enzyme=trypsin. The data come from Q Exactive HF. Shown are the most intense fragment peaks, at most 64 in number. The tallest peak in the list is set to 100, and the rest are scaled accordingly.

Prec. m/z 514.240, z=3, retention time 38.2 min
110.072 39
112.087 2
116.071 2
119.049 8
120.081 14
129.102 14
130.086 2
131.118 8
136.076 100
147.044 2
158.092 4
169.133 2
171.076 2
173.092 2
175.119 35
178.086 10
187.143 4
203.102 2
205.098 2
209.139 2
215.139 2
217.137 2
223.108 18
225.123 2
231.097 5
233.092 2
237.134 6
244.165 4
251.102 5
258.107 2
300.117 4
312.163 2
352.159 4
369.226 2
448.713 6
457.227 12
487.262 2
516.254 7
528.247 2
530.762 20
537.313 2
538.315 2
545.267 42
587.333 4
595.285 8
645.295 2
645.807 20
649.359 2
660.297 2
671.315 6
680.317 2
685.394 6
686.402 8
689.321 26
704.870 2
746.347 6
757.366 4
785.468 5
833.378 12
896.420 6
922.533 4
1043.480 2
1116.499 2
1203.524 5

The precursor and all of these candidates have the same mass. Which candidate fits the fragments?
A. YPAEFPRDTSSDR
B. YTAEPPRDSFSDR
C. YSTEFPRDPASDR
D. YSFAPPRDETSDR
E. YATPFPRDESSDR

YSTEFPRDPASDR, candidate C. Looking at matched b and y ions, we get 2 for A, 2 for B, 9 for C, 4 for D and 2 for E.

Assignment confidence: near certain
Ion assignments: 112.087 is R-NH3 immonium, 120.081 is F immonium, 136.076 is Y immonium, 158.092 is y1-NH3, 175.119 is y1, 203.102 is internal TE-CO, 223.108 is a2, 231.097 is internal TE, 233.092 is b2-H2O, 251.102 is b2, 448.713 is y8-NH3^2, 457.227 is y8^2, 516.254 is internal FPRD, 530.762 is y9^2, 545.267 is y5, 595.285 is y10^2, 645.807 is y11^2, 660.297 is y6, 680.317 is y12-H2O^2, 689.321 is y12^2, 896.420 is y8-NH3, 1043.480 is y9-NH3